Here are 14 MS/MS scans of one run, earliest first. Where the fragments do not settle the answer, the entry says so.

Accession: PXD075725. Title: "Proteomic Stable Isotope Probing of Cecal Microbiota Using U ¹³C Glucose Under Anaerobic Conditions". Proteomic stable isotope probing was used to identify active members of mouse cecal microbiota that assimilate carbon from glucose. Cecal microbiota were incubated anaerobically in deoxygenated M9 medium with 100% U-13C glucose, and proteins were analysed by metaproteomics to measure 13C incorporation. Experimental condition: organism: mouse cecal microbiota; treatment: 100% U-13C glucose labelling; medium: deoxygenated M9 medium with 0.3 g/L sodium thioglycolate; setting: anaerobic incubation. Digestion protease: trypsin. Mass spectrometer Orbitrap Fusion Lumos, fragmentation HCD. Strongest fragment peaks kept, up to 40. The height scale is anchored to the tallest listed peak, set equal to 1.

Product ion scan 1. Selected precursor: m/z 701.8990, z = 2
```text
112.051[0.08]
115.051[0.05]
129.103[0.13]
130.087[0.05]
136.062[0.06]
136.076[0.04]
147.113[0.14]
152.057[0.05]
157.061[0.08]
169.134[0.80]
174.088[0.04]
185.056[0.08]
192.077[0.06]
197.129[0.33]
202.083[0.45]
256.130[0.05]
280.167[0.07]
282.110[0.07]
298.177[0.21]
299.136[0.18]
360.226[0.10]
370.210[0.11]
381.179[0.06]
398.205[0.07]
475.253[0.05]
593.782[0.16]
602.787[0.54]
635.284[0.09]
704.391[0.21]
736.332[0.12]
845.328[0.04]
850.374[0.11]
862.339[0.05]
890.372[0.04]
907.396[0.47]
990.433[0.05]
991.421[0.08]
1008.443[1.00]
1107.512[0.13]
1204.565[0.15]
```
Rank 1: unknown

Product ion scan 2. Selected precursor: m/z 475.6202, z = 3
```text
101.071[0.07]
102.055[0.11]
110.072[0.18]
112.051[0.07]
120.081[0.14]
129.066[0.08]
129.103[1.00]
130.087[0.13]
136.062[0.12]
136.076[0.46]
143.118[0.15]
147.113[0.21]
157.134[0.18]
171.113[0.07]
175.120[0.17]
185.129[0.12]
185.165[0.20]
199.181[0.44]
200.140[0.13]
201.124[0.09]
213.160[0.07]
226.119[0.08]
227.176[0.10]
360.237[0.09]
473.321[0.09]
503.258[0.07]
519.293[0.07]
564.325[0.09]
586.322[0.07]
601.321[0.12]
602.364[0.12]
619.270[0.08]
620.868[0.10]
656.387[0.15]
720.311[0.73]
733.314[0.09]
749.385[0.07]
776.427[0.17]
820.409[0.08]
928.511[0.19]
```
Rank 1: unidentified

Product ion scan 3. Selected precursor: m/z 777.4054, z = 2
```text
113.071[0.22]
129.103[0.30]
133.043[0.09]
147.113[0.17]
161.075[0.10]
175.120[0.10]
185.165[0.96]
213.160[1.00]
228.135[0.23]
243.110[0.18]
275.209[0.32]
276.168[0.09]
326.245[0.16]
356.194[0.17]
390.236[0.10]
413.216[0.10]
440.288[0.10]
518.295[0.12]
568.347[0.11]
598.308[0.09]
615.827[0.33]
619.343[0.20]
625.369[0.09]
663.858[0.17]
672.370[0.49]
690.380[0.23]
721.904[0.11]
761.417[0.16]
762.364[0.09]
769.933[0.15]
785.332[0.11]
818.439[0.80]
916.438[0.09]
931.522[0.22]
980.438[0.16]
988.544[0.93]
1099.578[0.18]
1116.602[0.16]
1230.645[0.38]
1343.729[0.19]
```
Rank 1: no confident match

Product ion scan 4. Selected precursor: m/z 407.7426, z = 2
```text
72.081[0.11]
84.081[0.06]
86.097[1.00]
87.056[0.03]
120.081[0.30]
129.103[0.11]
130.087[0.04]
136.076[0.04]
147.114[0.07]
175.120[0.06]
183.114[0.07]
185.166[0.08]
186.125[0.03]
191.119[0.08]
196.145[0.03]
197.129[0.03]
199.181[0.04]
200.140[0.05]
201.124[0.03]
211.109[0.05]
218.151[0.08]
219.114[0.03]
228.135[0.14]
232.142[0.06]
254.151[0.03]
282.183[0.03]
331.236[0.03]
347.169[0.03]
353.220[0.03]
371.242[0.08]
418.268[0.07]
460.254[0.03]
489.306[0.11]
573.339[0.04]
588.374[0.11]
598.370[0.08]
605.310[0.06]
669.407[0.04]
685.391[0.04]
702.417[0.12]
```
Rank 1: QLLLDGR - 80%
Explained peaks:
- 86.10: immonium L/I
- 175.12: y1
- 232.14: y2
- 573.34: y5
- 460.25: y4
- 347.17: y3

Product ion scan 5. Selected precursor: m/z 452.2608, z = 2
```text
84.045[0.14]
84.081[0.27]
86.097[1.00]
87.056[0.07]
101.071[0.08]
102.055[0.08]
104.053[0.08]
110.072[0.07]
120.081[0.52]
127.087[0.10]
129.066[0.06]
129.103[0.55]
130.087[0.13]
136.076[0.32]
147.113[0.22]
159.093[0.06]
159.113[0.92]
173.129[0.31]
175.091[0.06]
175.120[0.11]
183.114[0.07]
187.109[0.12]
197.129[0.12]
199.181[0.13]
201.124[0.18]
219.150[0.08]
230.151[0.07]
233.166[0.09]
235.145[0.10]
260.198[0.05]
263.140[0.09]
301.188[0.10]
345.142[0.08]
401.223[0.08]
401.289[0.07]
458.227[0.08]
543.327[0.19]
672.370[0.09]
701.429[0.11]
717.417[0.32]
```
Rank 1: SVTDQLLK - 25%
Explained peaks:
- 86.10: immonium L/I
- 159.11: a2
- 129.10: y1-H2O
- 717.42: y6
- 84.08: immonium K-NH3
- 147.11: y1
- 84.05: immonium Q-NH3
- 130.09: y1-NH3
- 187.11: b2
- 458.23: TDQL internal
- 101.07: immonium Q
- 345.14: TDQ internal
- 260.20: y2

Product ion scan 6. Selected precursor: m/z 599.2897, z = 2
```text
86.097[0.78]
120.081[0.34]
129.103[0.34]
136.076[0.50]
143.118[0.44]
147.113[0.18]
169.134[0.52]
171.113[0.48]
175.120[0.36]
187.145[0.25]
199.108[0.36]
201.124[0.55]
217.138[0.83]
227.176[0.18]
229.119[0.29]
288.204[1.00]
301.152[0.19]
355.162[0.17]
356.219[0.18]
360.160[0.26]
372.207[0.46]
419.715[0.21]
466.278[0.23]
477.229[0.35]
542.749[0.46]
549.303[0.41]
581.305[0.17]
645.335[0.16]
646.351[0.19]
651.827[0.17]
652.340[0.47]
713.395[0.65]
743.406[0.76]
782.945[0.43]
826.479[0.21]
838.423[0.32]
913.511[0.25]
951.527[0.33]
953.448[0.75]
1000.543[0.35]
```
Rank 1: VMEWADKYR - 85%
PTMs: none
Formula: C54H80N14O15S
Precursor mass error: +0.0 ppm
Matched intensity: 16%
Bond coverage: 5 of 8
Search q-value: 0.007
Explained peaks:
- 136.08: immonium Y
- 652.34: y5
- 175.12: y1
- 838.42: y6
- 360.16: b3
- 466.28: y3
- 419.72: y6²⁺
- 581.31: y4
Likely also present: VEDLGRPIAVPTGNQVK (3+), giving y1 147.11, b2 229.12, y6 646.35, y7 743.41, y9 913.51, b9 951.53

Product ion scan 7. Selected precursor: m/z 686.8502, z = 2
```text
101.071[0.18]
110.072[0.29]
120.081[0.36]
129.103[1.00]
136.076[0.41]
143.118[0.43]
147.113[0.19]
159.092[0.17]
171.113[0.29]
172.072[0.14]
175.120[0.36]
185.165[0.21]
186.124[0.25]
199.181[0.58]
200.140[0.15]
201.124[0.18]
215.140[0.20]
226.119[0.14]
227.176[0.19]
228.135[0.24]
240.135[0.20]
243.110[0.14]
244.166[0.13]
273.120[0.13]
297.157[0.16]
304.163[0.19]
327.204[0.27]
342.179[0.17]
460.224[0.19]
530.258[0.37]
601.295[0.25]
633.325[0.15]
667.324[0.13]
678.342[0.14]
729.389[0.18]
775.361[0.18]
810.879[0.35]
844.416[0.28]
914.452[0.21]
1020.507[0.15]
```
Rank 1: unassigned

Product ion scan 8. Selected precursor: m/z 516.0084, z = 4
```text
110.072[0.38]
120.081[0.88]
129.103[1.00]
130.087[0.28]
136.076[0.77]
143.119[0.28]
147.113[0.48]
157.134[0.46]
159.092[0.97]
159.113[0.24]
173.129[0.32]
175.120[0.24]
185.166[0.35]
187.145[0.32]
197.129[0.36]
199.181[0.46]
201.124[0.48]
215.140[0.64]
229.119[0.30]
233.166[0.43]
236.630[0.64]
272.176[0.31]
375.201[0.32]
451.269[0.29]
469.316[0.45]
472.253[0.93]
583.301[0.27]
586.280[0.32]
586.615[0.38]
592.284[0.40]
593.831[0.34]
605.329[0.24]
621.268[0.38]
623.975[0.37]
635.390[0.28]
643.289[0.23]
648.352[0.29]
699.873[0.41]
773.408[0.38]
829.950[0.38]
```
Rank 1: ELWIEREDFMENPPKK - 60%
Explained peaks:
- 129.10: y1-H2O
- 159.09: immonium W
- 120.08: immonium F
- 215.14: a2
- 147.11: y1
- 469.32: y4
- 130.09: y1-NH3

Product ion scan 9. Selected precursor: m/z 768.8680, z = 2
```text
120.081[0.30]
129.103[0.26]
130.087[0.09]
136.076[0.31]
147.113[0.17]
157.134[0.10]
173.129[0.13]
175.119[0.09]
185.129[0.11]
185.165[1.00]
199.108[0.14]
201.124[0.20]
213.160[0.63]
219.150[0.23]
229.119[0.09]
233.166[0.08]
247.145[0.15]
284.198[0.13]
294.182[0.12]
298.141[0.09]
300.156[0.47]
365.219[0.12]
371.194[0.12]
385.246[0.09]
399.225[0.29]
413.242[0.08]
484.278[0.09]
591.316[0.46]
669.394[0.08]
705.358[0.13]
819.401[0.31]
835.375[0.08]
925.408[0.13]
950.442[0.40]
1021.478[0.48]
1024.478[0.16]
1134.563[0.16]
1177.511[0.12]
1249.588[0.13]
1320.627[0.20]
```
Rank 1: FVIGGPMGDC[+57.0215]GLTGR - 65%
Explained peaks:
- 120.08: immonium F
- 219.15: a2
- 247.15: b2
- 1177.51: y12
- 175.12: y1
- 835.38: y8

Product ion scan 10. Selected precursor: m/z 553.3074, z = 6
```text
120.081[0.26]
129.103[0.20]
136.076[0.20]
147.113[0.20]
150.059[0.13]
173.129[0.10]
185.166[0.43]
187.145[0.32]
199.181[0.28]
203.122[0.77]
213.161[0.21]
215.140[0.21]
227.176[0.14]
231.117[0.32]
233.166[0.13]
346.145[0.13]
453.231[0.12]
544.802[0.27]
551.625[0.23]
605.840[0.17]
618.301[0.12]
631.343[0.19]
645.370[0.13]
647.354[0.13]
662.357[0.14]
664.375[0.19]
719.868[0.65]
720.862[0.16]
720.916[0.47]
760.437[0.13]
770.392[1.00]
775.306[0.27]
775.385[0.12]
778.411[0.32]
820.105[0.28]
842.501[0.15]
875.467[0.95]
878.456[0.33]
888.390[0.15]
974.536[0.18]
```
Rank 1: unidentified

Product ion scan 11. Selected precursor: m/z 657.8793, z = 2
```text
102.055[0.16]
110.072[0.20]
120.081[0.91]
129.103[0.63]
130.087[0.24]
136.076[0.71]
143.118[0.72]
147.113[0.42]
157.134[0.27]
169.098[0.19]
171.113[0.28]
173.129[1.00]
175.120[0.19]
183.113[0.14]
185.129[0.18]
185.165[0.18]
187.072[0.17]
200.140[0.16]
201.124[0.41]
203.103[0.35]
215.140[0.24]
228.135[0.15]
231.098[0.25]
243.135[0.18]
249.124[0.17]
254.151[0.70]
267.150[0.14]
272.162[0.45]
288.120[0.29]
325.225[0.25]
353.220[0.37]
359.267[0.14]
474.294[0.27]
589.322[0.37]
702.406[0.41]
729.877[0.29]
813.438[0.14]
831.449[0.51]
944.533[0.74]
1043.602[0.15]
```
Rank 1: no reliable match

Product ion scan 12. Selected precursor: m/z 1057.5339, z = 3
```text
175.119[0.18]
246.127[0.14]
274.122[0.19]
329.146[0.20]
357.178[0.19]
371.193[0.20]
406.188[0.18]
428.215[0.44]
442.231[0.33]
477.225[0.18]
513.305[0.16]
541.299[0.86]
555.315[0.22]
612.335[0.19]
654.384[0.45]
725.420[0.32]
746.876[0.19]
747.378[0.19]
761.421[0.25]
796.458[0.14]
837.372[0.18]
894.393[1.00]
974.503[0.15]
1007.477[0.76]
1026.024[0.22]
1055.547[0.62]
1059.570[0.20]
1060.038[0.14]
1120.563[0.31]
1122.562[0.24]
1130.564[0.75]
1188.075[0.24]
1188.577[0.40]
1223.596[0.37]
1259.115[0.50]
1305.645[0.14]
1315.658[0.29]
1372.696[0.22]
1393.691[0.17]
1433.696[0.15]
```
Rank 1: no peptide assigned

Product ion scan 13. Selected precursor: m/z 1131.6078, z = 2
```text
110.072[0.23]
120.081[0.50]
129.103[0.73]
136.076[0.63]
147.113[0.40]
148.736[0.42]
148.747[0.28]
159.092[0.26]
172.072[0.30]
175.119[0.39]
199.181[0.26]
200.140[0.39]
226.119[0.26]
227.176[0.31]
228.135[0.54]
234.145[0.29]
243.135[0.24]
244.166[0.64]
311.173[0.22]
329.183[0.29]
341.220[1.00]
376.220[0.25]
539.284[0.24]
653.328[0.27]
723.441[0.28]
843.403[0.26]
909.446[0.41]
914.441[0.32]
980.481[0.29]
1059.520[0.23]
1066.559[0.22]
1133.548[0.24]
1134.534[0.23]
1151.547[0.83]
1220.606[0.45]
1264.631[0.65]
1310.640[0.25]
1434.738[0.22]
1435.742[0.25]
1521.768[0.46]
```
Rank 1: unassigned

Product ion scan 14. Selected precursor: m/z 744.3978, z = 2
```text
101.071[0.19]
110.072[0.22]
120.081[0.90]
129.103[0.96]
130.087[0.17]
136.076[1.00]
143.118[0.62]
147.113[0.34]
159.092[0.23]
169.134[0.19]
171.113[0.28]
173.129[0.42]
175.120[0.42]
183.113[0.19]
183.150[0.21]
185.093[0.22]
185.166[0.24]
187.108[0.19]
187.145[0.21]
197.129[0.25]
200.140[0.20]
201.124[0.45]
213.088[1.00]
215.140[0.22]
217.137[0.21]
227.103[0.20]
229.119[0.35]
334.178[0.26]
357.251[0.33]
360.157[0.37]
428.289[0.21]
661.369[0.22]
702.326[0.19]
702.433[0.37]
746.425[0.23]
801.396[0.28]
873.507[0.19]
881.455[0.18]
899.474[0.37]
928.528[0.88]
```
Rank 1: SIPDFPEPGIIFR - 70%
Explained peaks:
- 120.08: immonium F
- 928.53: y8
- 201.12: b2
- 175.12: y1
- 173.13: a2
- 702.43: y6
- 360.16: PDF internal
- 183.11: b2-H2O